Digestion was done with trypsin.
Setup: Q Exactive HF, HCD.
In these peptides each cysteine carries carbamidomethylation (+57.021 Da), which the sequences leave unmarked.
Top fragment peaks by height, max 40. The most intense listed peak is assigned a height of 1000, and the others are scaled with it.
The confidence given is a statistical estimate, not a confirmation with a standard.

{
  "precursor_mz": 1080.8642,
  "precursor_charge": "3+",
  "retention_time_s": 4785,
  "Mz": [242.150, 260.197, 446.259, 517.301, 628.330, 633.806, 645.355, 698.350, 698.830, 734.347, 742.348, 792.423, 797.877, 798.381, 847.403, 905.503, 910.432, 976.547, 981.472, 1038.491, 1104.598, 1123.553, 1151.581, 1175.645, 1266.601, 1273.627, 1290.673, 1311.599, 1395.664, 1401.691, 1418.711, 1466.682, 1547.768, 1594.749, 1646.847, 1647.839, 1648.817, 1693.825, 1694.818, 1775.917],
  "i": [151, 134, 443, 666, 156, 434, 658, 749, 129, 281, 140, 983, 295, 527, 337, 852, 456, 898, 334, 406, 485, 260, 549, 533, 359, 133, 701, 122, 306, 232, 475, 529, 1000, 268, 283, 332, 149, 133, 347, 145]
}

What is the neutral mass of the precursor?
3239.571 Da, which is the difference m/z − 1.00728 multiplied by 3.

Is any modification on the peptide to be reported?
No modifications to list.

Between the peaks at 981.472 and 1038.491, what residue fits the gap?
The match is glycine (G): gap 57.019, residue mass 57.021.

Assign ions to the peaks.
260.197	y2
446.259	y4
517.301	y5
645.355	y6
792.423	y7
905.503	y8
976.547	y9
1104.598	y10
1175.645	y11
1290.673	y12
1418.711	y13
1547.768	y14
1646.847	y15
242.150	b2
698.350	b6
910.432	b8
981.472	b9
1038.491	b10
1151.581	b11
1266.601	b12
633.806	b12(2+)
1395.664	b13
1466.682	b14
1594.749	b15
797.877	b15(2+)
1693.825	b16
847.403	b16(2+)
628.330	y6-NH3
1273.627	y12-NH3
1401.691	y13-NH3
798.381	b15(2+) 13C
1647.839	y15 13C

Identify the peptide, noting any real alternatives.
LQANRDPDAGIDEAQVEQDAQALFQAGELK
ID confidence: confident, 99%
Lower-ranked matches: -

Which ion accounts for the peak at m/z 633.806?
The ion at m/z 633.806 is b12(2+), corresponding to the first 12 residues (LQANRDPDAGID), charge 2+.